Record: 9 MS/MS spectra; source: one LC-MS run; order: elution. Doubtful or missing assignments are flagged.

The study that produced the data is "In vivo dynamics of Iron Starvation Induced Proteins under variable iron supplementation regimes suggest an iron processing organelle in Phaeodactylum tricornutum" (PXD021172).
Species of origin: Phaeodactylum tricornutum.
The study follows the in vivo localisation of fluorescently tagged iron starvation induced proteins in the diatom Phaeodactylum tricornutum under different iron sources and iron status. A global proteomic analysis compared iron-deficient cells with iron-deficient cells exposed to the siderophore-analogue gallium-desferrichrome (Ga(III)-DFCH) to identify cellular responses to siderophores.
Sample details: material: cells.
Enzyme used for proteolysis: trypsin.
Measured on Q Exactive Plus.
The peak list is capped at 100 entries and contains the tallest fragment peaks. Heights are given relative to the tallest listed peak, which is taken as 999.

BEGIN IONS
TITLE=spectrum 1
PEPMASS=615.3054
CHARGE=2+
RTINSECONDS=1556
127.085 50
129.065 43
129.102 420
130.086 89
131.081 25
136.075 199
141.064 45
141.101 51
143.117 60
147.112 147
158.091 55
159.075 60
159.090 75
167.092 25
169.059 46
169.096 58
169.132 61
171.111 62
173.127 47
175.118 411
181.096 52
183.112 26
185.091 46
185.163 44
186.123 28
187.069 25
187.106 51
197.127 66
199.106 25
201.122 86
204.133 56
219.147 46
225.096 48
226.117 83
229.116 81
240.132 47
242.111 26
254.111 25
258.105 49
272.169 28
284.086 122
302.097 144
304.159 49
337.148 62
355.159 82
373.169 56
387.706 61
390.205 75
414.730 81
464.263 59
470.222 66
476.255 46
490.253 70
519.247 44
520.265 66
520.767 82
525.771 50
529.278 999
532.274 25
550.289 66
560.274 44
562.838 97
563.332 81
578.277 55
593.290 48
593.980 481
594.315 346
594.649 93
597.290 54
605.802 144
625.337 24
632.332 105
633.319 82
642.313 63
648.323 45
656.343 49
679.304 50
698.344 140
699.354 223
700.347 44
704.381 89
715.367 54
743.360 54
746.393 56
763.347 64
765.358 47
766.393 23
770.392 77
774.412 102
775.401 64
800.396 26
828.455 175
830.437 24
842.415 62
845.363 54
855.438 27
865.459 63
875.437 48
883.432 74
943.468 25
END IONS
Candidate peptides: {"QPQ[+0.9840]ELTVEER": "60%"}
Peak labels:
y(1)	175.118
y(2)	304.159
y(4)	532.274
y(5)	633.319
y(6)	746.393
y(7)	875.437
b(2)	226.117
b(3)	355.159
b(5)	597.290
b(6)	698.344
y(1)-NH3	158.091
b(3)-H2O	337.148

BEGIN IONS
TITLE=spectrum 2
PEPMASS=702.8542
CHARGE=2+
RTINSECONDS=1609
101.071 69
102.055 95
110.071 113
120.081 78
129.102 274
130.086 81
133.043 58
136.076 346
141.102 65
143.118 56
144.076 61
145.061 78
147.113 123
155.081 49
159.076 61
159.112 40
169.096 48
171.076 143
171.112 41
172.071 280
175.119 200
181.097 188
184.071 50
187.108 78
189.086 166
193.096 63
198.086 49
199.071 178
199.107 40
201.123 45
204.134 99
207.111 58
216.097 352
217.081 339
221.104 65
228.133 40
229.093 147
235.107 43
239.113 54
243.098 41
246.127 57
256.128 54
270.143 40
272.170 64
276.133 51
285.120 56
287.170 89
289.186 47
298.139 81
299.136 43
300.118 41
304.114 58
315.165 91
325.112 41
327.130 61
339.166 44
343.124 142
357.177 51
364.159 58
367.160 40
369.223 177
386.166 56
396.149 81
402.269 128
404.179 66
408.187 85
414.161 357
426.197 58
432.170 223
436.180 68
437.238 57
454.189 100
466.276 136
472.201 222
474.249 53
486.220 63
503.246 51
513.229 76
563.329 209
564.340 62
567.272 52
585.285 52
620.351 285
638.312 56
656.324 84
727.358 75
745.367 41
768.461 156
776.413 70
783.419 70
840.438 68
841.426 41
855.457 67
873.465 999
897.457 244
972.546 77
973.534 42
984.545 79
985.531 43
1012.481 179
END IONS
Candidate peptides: {"SESGAVPGTTDIAAK with an M+1 precursor": "99%"}
Bonds covered: 8 of 14
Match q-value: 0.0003
Residues the ladder does not order: S1-E2, G4-A5, G8-D11
Peak labels:
y(1)	147.113
y(3)	289.186
y(4)	402.269
y(8)	776.413
y(9)	873.465
y(9)^2	437.238
b(2)	217.081
b(3)	304.114
b(5)	432.170
y(1)-H2O	129.102
y(1)-NH3	130.086
y(2)-NH3	201.123
y(9)-H2O	855.457
b(2)-H2O	199.071
b(4)-H2O	343.124
b(5)-H2O	414.161
b(6)-H2O	513.229
a(2)	189.086
a(5)	404.179
int. SGA-H2O	198.086
int. SGA	216.097
int. GAV	228.133
int. PGT	256.128
int. SGAV	315.165
int. PGTT	357.177
int. PGTTD	472.201
int. PGTTDI	585.285
imm E	102.055

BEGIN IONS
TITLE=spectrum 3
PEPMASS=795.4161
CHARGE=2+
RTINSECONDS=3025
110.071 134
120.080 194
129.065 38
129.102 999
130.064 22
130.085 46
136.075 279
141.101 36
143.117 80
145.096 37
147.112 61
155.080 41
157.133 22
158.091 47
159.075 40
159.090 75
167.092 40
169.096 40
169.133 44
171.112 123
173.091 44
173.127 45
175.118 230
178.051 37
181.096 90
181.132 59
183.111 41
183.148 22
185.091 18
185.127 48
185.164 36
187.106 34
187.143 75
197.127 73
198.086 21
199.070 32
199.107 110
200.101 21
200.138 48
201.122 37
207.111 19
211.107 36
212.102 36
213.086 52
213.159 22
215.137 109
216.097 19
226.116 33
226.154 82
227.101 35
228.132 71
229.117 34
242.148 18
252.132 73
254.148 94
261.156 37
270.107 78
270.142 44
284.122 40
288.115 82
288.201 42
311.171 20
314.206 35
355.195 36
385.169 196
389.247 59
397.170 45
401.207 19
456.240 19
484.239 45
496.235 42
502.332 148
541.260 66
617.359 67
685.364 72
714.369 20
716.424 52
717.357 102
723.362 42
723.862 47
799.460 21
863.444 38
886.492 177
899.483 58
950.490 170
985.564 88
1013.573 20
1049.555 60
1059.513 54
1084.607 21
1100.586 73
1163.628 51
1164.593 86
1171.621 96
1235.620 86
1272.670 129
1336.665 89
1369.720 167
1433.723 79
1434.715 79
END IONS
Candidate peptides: {"[+57.0215]-VPTADVSM[+15.9949]VDLTIR": "85%"}
Error: +2.9 ppm
Bonds covered: 12 of 13
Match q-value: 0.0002
Residues the ladder does not order: S7-M8
Peak labels:
y(1)	175.118
y(2)	288.201
y(3)	389.247
y(4)	502.332
y(5)	617.359
y(6)	716.424
y(8)	950.490
y(9)	1049.555
y(10)	1164.593
y(11)	1235.620
y(12)	1336.665
y(13)	1433.723
y(13)^2	717.357
b(2)	254.148
b(3)	355.195
b(5)	541.260
y(1)-NH3	158.091
y(7)-CH4SO	799.460
y(8)-CH4SO	886.492
y(9)-CH4SO	985.564
y(10)-CH4SO	1100.586
y(11)-CH4SO	1171.621
y(12)-CH4SO	1272.670
y(13)-CH4SO	1369.720
y(13)-CH4SO^2	685.364
a(1)	129.102
a(2)	226.154
int. PTA-H2O	252.132
int. TAD-H2O	270.107
int. PTA	270.142
int. TAD	288.115
int. PTAD	385.169
int. PTADV	484.239
y(13) 13C	1434.715

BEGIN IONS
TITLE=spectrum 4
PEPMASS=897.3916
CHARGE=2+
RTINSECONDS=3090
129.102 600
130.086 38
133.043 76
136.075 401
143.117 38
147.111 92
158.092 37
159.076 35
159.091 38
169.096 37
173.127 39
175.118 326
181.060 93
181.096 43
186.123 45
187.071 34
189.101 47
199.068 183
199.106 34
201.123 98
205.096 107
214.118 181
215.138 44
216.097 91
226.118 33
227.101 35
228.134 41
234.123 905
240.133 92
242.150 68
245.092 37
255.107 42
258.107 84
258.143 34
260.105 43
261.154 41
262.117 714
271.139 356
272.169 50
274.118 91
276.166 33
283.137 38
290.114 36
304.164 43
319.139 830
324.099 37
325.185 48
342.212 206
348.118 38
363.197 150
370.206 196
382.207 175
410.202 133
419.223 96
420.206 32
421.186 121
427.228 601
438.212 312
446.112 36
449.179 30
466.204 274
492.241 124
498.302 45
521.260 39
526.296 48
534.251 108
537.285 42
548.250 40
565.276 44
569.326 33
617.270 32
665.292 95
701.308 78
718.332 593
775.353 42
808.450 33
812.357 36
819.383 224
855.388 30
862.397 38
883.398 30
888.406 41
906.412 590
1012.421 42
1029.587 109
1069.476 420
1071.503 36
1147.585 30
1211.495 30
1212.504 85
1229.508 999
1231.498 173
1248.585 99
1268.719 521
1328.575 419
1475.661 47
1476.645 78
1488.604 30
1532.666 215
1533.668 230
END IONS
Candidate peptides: {"[+57.0215]-GFGFVC[+57.0215]YSTPEESTR": "60%"}
Peak labels:
y(1)	175.118
y(2)	276.166
y(3)	363.197
y(4)	492.241
y(6)	718.332
y(7)	819.383
y(8)	906.412
y(9)	1069.476
y(10)	1229.508
y(11)	1328.575
y(13)	1532.666
b(2)	262.117
b(3)	319.139
b(4)	466.204
b(5)	565.276
y(1)-NH3	158.092
y(6)-NH3	701.308
y(8)-H2O	888.406
y(10)-H2O	1211.495
a(2)	234.123
a(4)	438.212
a(5)	537.285
int. TP-H2O	181.096
int. TP	199.106
int. FG	205.096
int. PE	227.101
int. VC[+57.0215]	260.105
int. GFV	304.164
int. C[+57.0215]Y	324.099
imm C(cam)	133.043
imm Y	136.075
y(13) 13C	1533.668

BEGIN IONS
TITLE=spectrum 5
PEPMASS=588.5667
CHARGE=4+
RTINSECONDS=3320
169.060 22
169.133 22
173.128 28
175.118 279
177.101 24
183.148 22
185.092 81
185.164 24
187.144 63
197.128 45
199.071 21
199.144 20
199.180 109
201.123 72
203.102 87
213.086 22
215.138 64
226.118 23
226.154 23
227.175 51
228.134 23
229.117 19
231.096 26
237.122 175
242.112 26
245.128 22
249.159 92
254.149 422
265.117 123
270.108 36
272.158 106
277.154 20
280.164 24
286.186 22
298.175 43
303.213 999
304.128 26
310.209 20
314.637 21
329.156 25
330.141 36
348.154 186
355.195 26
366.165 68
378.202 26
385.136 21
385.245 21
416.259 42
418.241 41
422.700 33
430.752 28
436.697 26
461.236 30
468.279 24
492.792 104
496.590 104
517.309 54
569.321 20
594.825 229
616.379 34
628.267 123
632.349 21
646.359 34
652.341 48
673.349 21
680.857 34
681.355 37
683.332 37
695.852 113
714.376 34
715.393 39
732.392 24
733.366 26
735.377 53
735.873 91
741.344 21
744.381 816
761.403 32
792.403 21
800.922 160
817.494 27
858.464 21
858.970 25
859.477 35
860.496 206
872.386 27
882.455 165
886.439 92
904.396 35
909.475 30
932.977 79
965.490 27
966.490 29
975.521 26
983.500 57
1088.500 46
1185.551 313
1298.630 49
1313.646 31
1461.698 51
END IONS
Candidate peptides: {"GTLLTTYLPSDGRDPFVVDKR with an M+1 precursor": "99%"}
Bonds covered: 16 of 20
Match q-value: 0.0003
Residues the ladder does not order: G1-L3, G12-R13, P15-F16
Peak labels:
y(1)	175.118
y(2)	303.213
y(3)	418.241
y(4)	517.309
y(5)	616.379
y(7)	860.496
y(7)^2	430.752
y(8)	975.521
y(10)^2	594.825
y(11)^2	652.341
y(12)^2	695.852
y(13)^2	744.381
y(13)^3	496.590
y(14)^2	800.922
y(15)^2	882.455
y(16)^2	932.977
y(17)^2	983.500
b(3)	272.158
b(4)	385.245
y(2)-NH3	286.186
y(13)-H2O^2	735.377
y(13)-NH3^2	735.873
y(14)-NH3^2	792.403
b(3)-H2O	254.149
b(5)-H2O	468.279
b(6)-H2O	569.321
b(7)-H2O	732.392
int. PS	185.092
int. TL-CO	187.144
int. TL-H2O	197.128
int. VV	199.144
int. LL-CO	199.180
int. TT	203.102
int. DP	213.086
int. TL	215.138
int. LL	227.175
int. TY-CO	237.122
int. PF	245.128
int. YL-CO	249.159
int. TY	265.117
int. YL	277.154
int. LPS-H2O	280.164
int. LPS	298.175
int. DGR	329.156
int. TTY-H2O	348.154
int. TTY	366.165
int. TYL	378.202
int. YLPS	461.236
int. PSDGRD	628.267

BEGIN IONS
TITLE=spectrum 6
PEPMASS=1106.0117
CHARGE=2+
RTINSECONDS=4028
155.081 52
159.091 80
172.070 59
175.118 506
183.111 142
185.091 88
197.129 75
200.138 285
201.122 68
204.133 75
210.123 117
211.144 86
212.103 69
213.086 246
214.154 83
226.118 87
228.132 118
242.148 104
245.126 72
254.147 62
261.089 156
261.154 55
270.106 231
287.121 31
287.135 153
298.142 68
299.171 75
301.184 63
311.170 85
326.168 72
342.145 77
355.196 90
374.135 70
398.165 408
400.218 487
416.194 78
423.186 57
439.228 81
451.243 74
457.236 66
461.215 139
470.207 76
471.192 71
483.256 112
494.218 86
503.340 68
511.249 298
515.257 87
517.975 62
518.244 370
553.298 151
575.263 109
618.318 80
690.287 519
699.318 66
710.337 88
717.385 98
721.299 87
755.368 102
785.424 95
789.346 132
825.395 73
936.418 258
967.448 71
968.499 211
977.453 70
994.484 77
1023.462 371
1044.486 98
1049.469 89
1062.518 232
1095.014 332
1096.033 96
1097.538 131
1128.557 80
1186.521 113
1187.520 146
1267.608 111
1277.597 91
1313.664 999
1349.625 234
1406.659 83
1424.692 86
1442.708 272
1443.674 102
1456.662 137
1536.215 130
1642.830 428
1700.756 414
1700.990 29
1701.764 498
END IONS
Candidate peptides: {"LPDGQPFGNVYSFVD[+57.0215]GPC[+57.0215]GK": "75%"}
Peak labels:
y(2)	204.133
y(4)	461.215
y(5)	518.244
y(6)	690.287
y(7)	789.346
y(8)	936.418
y(9)	1023.462
y(10)	1186.521
y(13)	1456.662
y(15)	1700.756
y(19)^2	1049.469
b(2)	211.144
b(3)	326.168
b(5)	511.249
b(7)	755.368
b(5)-NH3	494.218
a(5)	483.256
int. PDG	270.106
int. PDGQ	398.165
int. PFGN	416.194
int. PFGNV	515.257
y(10) 13C	1187.520
y(15) 13C	1701.764

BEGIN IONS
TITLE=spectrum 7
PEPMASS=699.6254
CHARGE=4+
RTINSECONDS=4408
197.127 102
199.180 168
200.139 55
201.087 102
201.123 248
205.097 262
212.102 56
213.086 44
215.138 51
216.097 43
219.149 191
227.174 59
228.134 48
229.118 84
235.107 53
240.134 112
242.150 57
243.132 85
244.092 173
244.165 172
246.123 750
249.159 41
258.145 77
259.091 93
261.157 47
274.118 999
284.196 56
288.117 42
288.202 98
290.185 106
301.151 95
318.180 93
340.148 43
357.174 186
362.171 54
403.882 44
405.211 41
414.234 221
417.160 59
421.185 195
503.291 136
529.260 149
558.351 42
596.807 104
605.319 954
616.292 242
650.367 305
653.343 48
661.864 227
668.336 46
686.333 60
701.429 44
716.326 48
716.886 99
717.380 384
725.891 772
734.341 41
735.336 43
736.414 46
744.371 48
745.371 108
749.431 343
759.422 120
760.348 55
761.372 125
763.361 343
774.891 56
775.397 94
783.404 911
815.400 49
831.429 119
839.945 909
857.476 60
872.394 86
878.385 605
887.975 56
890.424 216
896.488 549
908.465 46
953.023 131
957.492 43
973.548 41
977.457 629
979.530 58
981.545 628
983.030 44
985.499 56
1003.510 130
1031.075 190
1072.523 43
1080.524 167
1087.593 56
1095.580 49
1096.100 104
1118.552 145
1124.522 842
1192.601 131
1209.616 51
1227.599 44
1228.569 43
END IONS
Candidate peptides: {"FGLSAEEVGLLLDQLPSHEVELSRR with an M+1 precursor": "99%"}
Bonds covered: 12 of 24
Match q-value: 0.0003
Residues the ladder does not order: F1-G2, A5-E7, P16-R25
Peak labels:
y(10)^2	605.319
y(10)^3	403.882
y(11)^2	661.864
y(12)^2	725.891
y(13)^2	783.404
y(14)^2	839.945
y(15)^2	896.488
y(16)^2	953.023
y(17)^2	981.545
y(18)^2	1031.075
b(2)	205.097
b(3)	318.180
b(4)	405.211
b(7)	734.341
b(9)	890.424
b(10)	1003.510
y(10)-NH3	1192.601
y(10)-NH3^2	596.807
y(11)-NH3^2	653.343
y(12)-H2O^2	716.886
y(12)-NH3^2	717.380
y(13)-NH3^2	774.891
y(14)-NH3^2	831.429
y(15)-NH3^2	887.975
b(7)-H2O	716.326
b(8)-H2O	815.400
b(10)-H2O	985.499
a(3)	290.185
int. LL-CO	199.180
int. AE	201.087
int. LS	201.123
int. EL-CO	215.138
int. DQ-CO	216.097
int. LL	227.174
int. EV	229.118
int. GLS-H2O	240.134
int. QL	242.150
int. EL	243.132
int. DQ	244.092
int. GLS	258.145
int. EE	259.091
int. GLL	284.196
int. SAE	288.117
int. LDQ	357.174
int. SAEE	417.160
y(13)-NH3^2 13C	775.397

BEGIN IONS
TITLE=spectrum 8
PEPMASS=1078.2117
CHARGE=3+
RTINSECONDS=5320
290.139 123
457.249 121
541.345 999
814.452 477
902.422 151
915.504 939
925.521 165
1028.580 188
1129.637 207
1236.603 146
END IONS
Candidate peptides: {"SSLLNSLTTTESEAAGYEFTTLTC[+57.0215]IPGVLR with an M+1 precursor": "60%"}
Peak labels:
y(5)	541.345
y(7)	814.452
y(8)	915.504
y(9)	1028.580
y(10)	1129.637

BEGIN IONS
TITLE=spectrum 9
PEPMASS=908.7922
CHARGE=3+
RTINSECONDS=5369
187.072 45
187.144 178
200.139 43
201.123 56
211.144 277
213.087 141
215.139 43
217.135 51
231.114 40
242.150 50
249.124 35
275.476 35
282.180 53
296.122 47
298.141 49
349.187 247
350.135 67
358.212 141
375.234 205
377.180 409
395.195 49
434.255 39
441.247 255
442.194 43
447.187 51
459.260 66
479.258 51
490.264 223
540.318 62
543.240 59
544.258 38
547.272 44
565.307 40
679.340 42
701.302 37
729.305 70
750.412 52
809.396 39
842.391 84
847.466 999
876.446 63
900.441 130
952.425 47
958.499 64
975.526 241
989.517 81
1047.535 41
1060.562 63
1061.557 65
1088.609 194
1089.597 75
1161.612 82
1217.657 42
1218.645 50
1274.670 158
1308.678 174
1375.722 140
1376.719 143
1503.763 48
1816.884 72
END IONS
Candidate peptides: {"DAYPIFTVPDTQTGEIQPFLDSLR with an M+1 precursor": "99%"}
Bonds covered: 15 of 23
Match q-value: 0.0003
Residues the ladder does not order: D1-A2, I5-T7, P9-T11, F19-L20, S22-R24
Peak labels:
y(3)	375.234
y(4)	490.264
y(6)	750.412
y(7)	847.466
y(8)	975.526
y(9)	1088.609
y(10)	1217.657
y(11)	1274.670
y(12)	1375.722
y(13)	1503.763
y(16)	1816.884
y(17)^2	958.499
b(2)	187.072
b(3)	350.135
b(4)	447.187
y(3)-NH3	358.212
y(8)-H2O^2	479.258
y(16)-NH3^2	900.441
int. TV	201.123
int. PI	211.144
int. PD	213.087
int. FT-H2O	231.114
int. IQ	242.150
int. FT	249.124
int. PDTQ	442.194
int. PIFT	459.260
int. PDTQT	543.240
y(12) 13C	1376.719